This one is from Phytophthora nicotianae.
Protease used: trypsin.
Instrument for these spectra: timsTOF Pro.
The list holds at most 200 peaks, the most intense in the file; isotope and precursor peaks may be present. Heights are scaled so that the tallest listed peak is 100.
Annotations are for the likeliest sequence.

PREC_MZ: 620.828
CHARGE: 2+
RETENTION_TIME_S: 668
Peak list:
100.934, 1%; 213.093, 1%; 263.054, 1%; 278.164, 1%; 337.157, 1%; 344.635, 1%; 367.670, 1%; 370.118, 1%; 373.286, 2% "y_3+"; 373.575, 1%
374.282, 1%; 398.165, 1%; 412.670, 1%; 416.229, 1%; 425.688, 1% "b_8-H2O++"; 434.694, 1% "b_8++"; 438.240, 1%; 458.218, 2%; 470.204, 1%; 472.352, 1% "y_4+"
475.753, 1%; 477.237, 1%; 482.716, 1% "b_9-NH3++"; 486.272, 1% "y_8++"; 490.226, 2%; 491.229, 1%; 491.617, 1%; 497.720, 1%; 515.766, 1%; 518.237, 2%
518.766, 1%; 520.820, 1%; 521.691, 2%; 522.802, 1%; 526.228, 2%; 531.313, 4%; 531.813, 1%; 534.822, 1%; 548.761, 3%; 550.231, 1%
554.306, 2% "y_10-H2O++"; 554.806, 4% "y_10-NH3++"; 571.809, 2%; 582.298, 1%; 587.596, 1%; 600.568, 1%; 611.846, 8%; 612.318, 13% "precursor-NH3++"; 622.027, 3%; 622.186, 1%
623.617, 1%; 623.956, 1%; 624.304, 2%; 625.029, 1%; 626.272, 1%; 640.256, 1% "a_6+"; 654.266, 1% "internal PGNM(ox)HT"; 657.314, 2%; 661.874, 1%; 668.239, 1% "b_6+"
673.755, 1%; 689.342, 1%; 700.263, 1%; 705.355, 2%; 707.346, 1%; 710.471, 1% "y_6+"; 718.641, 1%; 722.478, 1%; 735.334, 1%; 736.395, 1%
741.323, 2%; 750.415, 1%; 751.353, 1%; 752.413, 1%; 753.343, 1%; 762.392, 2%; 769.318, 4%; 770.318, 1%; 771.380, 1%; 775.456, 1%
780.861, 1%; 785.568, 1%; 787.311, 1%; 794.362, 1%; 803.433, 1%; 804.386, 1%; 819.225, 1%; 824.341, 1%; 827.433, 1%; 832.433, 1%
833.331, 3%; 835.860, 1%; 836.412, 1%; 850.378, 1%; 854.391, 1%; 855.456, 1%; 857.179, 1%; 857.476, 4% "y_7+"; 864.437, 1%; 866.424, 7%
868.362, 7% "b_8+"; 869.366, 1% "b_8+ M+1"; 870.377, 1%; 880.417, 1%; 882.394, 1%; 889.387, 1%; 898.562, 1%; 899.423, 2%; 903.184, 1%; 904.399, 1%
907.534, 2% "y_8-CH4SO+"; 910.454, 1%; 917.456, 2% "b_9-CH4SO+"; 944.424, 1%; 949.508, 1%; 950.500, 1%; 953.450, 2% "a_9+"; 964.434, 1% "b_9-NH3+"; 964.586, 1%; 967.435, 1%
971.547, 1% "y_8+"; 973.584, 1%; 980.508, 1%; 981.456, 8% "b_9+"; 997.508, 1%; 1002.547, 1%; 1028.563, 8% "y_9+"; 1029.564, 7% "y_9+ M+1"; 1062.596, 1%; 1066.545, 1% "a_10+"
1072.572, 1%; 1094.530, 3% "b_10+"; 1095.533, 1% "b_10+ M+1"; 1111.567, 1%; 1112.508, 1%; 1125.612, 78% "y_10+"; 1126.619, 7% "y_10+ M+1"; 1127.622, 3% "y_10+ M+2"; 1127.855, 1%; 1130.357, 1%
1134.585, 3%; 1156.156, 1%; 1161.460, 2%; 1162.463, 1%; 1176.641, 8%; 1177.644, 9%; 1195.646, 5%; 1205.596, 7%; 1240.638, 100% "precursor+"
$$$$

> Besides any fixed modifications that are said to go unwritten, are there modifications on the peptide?
Yes, it has oxidation on M5.

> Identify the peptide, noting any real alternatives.
DPGNM(ox)HTVILK, almost certain, 99%

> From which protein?
Purple acid phosphatase (AM587_10017654, A0A0W8C7E9), residues 257 to 267 (shared; other genes: 2).